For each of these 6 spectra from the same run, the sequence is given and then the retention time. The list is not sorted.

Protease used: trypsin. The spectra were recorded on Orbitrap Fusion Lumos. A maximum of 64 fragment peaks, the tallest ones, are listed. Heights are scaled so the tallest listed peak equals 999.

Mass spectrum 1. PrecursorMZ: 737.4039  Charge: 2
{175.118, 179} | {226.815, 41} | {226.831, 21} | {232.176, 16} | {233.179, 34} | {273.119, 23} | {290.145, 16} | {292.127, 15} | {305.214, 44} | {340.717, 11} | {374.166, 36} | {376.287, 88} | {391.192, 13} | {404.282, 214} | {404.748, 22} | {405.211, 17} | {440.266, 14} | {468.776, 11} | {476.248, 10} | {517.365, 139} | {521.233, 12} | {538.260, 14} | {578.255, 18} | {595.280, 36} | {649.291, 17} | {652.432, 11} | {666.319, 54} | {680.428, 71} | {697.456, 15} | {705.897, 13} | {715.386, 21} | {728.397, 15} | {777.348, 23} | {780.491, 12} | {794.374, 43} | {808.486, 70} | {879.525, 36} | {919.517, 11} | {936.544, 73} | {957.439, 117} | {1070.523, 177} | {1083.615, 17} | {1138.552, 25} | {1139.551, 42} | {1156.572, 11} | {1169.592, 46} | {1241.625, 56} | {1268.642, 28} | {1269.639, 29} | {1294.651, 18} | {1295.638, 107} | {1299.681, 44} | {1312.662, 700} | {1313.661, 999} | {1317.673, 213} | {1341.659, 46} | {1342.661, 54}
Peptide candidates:
  [+304.2071]-VIYQAGFTDR [near certain]
Explained peaks:
{175.118, 179} [y1] | {226.815, 41} [?] | {226.831, 21} [?] | {232.176, 16} [?] | {233.179, 34} [?] | {273.119, 23} [y2-NH3] | {290.145, 16} [y2] | {292.127, 15} [?] | {305.214, 44} [intact tag] | {340.717, 11} [?] | {374.166, 36} [y3-NH3] | {376.287, 88} [a1] | {391.192, 13} [y3] | {404.282, 214} [b1] | {404.748, 22} [?] | {405.211, 17} [internal IYQ] | {440.266, 14} [?] | {468.776, 11} [?] | {476.248, 10} [internal IYQA] | {517.365, 139} [b2] | {521.233, 12} [y4-NH3] | {538.260, 14} [y4] | {578.255, 18} [y5-NH3] | {595.280, 36} [y5] | {649.291, 17} [y6-NH3] | {652.432, 11} [a3] | {666.319, 54} [y6] | {680.428, 71} [b3] | {697.456, 15} [?] | {705.897, 13} [?] | {715.386, 21} [?] | {728.397, 15} [p-H2O²⁺] | {777.348, 23} [y7-NH3] | {780.491, 12} [a4] | {794.374, 43} [y7] | {808.486, 70} [b4] | {879.525, 36} [b5] | {919.517, 11} [b6-NH3] | {936.544, 73} [b6] | {957.439, 117} [y8] | {1070.523, 177} [y9] | {1083.615, 17} [b7] | {1138.552, 25} [?] | {1139.551, 42} [?] | {1156.572, 11} [?] | {1169.592, 46} [?] | {1241.625, 56} [?] | {1268.642, 28} [?] | {1269.639, 29} [?] | {1294.651, 18} [?] | {1295.638, 107} [?] | {1299.681, 44} [b9] | {1312.662, 700} [?] | {1313.661, 999} [?] | {1317.673, 213} [?] | {1341.659, 46} [?] | {1342.661, 54} [?]
Eluted at 61.2 min

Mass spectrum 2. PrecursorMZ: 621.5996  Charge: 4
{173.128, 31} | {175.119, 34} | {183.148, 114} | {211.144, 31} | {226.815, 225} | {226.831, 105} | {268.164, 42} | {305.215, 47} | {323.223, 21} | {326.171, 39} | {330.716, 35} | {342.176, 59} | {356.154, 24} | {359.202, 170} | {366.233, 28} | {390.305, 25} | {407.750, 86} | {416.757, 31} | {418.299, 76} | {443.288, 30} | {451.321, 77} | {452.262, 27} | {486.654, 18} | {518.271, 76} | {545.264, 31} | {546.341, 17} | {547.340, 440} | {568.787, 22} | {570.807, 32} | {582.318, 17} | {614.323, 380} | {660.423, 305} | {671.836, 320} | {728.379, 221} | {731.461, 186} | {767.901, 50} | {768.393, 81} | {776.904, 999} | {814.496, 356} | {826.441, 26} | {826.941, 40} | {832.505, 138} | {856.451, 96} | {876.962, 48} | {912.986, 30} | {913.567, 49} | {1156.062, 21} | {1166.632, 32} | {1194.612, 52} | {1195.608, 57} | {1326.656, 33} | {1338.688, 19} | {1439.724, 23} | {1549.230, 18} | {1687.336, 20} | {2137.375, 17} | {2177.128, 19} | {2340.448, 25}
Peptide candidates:
  [+304.2071]-LEIATVPLDSGARPTLGEPSR [near certain]
Explained peaks:
{173.128, 31} [?] | {175.119, 34} [y1] | {183.148, 114} [internal PL-CO] | {211.144, 31} [internal PL] | {226.815, 225} [?] | {226.831, 105} [?] | {268.164, 42} [?] | {305.215, 47} [intact tag] | {323.223, 21} [?] | {326.171, 39} [internal PLD] | {330.716, 35} [?] | {342.176, 59} [y3-NH3] | {356.154, 24} [?] | {359.202, 170} [y3] | {366.233, 28} [?] | {390.305, 25} [a1] | {407.750, 86} [?] | {416.757, 31} [?] | {418.299, 76} [b1] | {443.288, 30} [?] | {451.321, 77} [?] | {452.262, 27} [?] | {486.654, 18} [?] | {518.271, 76} [y15³⁺] | {545.264, 31} [y5] | {546.341, 17} [?] | {547.340, 440} [b2] | {568.787, 22} [?] | {570.807, 32} [y11²⁺] | {582.318, 17} [?] | {614.323, 380} [y12²⁺] | {660.423, 305} [b3] | {671.836, 320} [y13²⁺] | {728.379, 221} [y14²⁺] | {731.461, 186} [b4] | {767.901, 50} [y15-H2O²⁺] | {768.393, 81} [y15-NH3²⁺] | {776.904, 999} [y15²⁺] | {814.496, 356} [b5-H2O] | {826.441, 26} [y16²⁺] | {826.941, 40} [y16²⁺ M+1] | {832.505, 138} [b5] | {856.451, 96} [y8] | {876.962, 48} [y17²⁺] | {912.986, 30} [?] | {913.567, 49} [b6-H2O] | {1156.062, 21} [?] | {1166.632, 32} [?] | {1194.612, 52} [?] | {1195.608, 57} [?] | {1326.656, 33} [?] | {1338.688, 19} [?] | {1439.724, 23} [?] | {1549.230, 18} [?] | {1687.336, 20} [?] | {2137.375, 17} [?] | {2177.128, 19} [?] | {2340.448, 25} [?]
Eluted at 74.5 min

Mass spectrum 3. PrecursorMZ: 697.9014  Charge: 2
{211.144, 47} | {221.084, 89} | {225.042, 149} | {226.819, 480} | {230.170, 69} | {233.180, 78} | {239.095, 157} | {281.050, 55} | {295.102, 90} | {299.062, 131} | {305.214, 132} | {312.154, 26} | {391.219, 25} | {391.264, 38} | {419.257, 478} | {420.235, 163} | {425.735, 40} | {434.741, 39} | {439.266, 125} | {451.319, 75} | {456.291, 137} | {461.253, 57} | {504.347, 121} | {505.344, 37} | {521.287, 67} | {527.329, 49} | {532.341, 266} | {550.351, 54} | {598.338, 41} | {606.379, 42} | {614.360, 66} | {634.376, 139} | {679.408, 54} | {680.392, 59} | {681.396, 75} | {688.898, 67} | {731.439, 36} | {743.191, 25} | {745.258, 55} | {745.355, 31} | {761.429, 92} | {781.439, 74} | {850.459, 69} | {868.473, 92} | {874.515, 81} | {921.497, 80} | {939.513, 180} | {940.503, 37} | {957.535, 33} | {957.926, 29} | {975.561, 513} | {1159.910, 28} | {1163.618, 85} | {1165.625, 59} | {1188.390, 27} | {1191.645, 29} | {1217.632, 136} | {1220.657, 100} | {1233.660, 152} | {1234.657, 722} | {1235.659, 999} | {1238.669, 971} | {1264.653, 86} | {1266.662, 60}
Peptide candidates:
  [+304.2071]-DTLFSAPIAR [near certain]
Explained peaks:
{211.144, 47} [?] | {221.084, 89} [?] | {225.042, 149} [?] | {226.819, 480} [?] | {230.170, 69} [?] | {233.180, 78} [?] | {239.095, 157} [?] | {281.050, 55} [?] | {295.102, 90} [?] | {299.062, 131} [?] | {305.214, 132} [intact tag] | {312.154, 26} [?] | {391.219, 25} [?] | {391.264, 38} [?] | {419.257, 478} [?] | {420.235, 163} [b1] | {425.735, 40} [?] | {434.741, 39} [?] | {439.266, 125} [y4-NH3] | {451.319, 75} [?] | {456.291, 137} [y4] | {461.253, 57} [?] | {504.347, 121} [?] | {505.344, 37} [?] | {521.287, 67} [b2] | {527.329, 49} [y5] | {532.341, 266} [?] | {550.351, 54} [?] | {598.338, 41} [?] | {606.379, 42} [a3] | {614.360, 66} [y6] | {634.376, 139} [b3] | {679.408, 54} [?] | {680.392, 59} [?] | {681.396, 75} [?] | {688.898, 67} [p-H2O²⁺] | {731.439, 36} [?] | {743.191, 25} [?] | {745.258, 55} [?] | {745.355, 31} [?] | {761.429, 92} [y7] | {781.439, 74} [b4] | {850.459, 69} [b5-H2O] | {868.473, 92} [b5] | {874.515, 81} [y8] | {921.497, 80} [b6-H2O] | {939.513, 180} [b6] | {940.503, 37} [?] | {957.535, 33} [?] | {957.926, 29} [?] | {975.561, 513} [y9] | {1159.910, 28} [?] | {1163.618, 85} [?] | {1165.625, 59} [?] | {1188.390, 27} [?] | {1191.645, 29} [?] | {1217.632, 136} [?] | {1220.657, 100} [?] | {1233.660, 152} [?] | {1234.657, 722} [?] | {1235.659, 999} [?] | {1238.669, 971} [?] | {1264.653, 86} [?] | {1266.662, 60} [?]
Eluted at 69.7 min

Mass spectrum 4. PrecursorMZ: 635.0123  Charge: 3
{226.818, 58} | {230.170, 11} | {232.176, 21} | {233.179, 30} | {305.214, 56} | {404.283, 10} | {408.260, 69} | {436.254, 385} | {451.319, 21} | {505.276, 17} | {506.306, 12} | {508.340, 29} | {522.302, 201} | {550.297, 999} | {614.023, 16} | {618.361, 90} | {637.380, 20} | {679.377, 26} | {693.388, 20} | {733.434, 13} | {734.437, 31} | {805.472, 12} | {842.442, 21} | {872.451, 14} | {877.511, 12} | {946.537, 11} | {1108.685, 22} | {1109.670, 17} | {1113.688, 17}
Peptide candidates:
  [+304.2071]-MSGVYVTSHEGK[+304.2071] [near certain]
Explained peaks:
{226.818, 58} [?] | {230.170, 11} [?] | {232.176, 21} [?] | {233.179, 30} [?] | {305.214, 56} [intact tag] | {404.283, 10} [?] | {408.260, 69} [a1] | {436.254, 385} [b1] | {451.319, 21} [y1] | {505.276, 17} [b2-H2O] | {506.306, 12} [?] | {508.340, 29} [y2] | {522.302, 201} [?] | {550.297, 999} [?] | {614.023, 16} [?] | {618.361, 90} [?] | {637.380, 20} [y3] | {679.377, 26} [b4] | {693.388, 20} [?] | {733.434, 13} [?] | {734.437, 31} [?] | {805.472, 12} [?] | {842.442, 21} [b5] | {872.451, 14} [?] | {877.511, 12} [?] | {946.537, 11} [?] | {1108.685, 22} [?] | {1109.670, 17} [?] | {1113.688, 17} [?]
Eluted at 50.6 min

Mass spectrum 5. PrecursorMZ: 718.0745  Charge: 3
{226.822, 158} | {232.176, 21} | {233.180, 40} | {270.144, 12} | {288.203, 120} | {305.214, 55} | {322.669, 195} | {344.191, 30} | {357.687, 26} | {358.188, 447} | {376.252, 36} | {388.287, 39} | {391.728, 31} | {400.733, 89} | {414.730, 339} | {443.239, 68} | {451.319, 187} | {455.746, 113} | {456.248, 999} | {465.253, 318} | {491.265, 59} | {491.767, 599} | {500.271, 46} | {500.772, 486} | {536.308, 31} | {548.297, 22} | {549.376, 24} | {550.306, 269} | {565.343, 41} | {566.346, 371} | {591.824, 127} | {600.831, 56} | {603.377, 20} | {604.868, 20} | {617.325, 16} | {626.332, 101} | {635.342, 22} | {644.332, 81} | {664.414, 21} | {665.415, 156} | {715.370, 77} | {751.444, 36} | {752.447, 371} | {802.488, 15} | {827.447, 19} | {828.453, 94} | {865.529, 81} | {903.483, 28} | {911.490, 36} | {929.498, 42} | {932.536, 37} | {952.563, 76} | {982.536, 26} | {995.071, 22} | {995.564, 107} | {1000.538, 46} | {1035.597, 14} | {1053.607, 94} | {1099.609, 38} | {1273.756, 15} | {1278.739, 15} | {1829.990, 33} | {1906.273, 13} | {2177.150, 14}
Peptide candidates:
  [+304.2071]-SHDALTAVTSLSVDK[+304.2071] [near certain]
Explained peaks:
{226.822, 158} [?] | {232.176, 21} [?] | {233.180, 40} [?] | {270.144, 12} [?] | {288.203, 120} [?] | {305.214, 55} [intact tag] | {322.669, 195} [b3²⁺] | {344.191, 30} [?] | {357.687, 26} [?] | {358.188, 447} [b4²⁺] | {376.252, 36} [?] | {388.287, 39} [?] | {391.728, 31} [?] | {400.733, 89} [?] | {414.730, 339} [b5²⁺] | {443.239, 68} [?] | {451.319, 187} [y1] | {455.746, 113} [?] | {456.248, 999} [b6-H2O²⁺] | {465.253, 318} [b6²⁺] | {491.265, 59} [?] | {491.767, 599} [b7-H2O²⁺] | {500.271, 46} [?] | {500.772, 486} [b7²⁺] | {536.308, 31} [?] | {548.297, 22} [?] | {549.376, 24} [?] | {550.306, 269} [b8²⁺] | {565.343, 41} [?] | {566.346, 371} [y2] | {591.824, 127} [b9-H2O²⁺] | {600.831, 56} [b9²⁺] | {603.377, 20} [?] | {604.868, 20} [?] | {617.325, 16} [?] | {626.332, 101} [?] | {635.342, 22} [b10-H2O²⁺] | {644.332, 81} [b3] | {664.414, 21} [?] | {665.415, 156} [y3] | {715.370, 77} [b4] | {751.444, 36} [?] | {752.447, 371} [y4] | {802.488, 15} [?] | {827.447, 19} [?] | {828.453, 94} [b5] | {865.529, 81} [y5] | {903.483, 28} [?] | {911.490, 36} [b6-H2O] | {929.498, 42} [b6] | {932.536, 37} [?] | {952.563, 76} [y6] | {982.536, 26} [?] | {995.071, 22} [?] | {995.564, 107} [?] | {1000.538, 46} [b7] | {1035.597, 14} [y7-H2O] | {1053.607, 94} [y7] | {1099.609, 38} [b8] | {1273.756, 15} [?] | {1278.739, 15} [?] | {1829.990, 33} [?] | {1906.273, 13} [?] | {2177.150, 14} [?]
Eluted at 68.6 min

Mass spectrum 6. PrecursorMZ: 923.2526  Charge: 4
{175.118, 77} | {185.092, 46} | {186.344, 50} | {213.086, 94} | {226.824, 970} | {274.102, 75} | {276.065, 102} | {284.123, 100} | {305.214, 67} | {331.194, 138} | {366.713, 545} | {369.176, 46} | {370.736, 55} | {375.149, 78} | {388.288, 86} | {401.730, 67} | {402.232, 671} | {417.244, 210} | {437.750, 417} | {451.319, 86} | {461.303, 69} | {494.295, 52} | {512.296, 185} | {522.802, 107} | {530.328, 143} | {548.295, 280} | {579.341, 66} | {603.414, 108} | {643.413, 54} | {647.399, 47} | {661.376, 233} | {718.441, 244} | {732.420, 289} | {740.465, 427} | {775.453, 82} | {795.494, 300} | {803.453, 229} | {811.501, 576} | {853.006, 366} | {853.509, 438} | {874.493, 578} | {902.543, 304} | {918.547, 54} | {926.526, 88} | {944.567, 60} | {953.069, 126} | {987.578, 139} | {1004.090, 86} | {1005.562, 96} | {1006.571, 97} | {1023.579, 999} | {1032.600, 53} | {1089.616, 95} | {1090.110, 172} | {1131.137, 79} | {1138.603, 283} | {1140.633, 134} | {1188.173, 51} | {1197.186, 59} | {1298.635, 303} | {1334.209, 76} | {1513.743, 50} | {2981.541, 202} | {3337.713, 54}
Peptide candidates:
  [+304.2071]-AGDIAAAIGLK[+304.2071]DVTTGDTLC[+57.0215]DPDAPIILER [near certain]
Explained peaks:
{175.118, 77} [y1] | {185.092, 46} [internal DP-CO] | {186.344, 50} [?] | {213.086, 94} [internal DP] | {226.824, 970} [?] | {274.102, 75} [internal TGD] | {276.065, 102} [internal C[+57.0215]D] | {284.123, 100} [internal PDA] | {305.214, 67} [intact tag] | {331.194, 138} [?] | {366.713, 545} [?] | {369.176, 46} [?] | {370.736, 55} [y6²⁺] | {375.149, 78} [internal TTGD] | {388.288, 86} [?] | {401.730, 67} [?] | {402.232, 671} [?] | {417.244, 210} [y3] | {437.750, 417} [?] | {451.319, 86} [?] | {461.303, 69} [?] | {494.295, 52} [?] | {512.296, 185} [y9²⁺] | {522.802, 107} [?] | {530.328, 143} [y4] | {548.295, 280} [b3] | {579.341, 66} [?] | {603.414, 108} [internal GLK[+304.2071]] | {643.413, 54} [y5] | {647.399, 47} [internal K[+304.2071]DV] | {661.376, 233} [b4] | {718.441, 244} [internal GLK[+304.2071]D] | {732.420, 289} [b5] | {740.465, 427} [y6] | {775.453, 82} [?] | {795.494, 300} [b11²⁺] | {803.453, 229} [b6] | {811.501, 576} [y7] | {853.006, 366} [b12²⁺] | {853.509, 438} [b12²⁺ M+1] | {874.493, 578} [b7] | {902.543, 304} [b13²⁺] | {918.547, 54} [?] | {926.526, 88} [y8] | {944.567, 60} [?] | {953.069, 126} [b14²⁺] | {987.578, 139} [b8] | {1004.090, 86} [?] | {1005.562, 96} [y9-H2O] | {1006.571, 97} [y9-H2O M+1] | {1023.579, 999} [y9] | {1032.600, 53} [?] | {1089.616, 95} [b17²⁺] | {1090.110, 172} [b17²⁺ M+1] | {1131.137, 79} [b18-H2O²⁺] | {1138.603, 283} [y10] | {1140.633, 134} [?] | {1188.173, 51} [b19-NH3²⁺] | {1197.186, 59} [?] | {1298.635, 303} [y11] | {1334.209, 76} [b21²⁺] | {1513.743, 50} [?] | {2981.541, 202} [?] | {3337.713, 54} [?]
Eluted at 87.6 min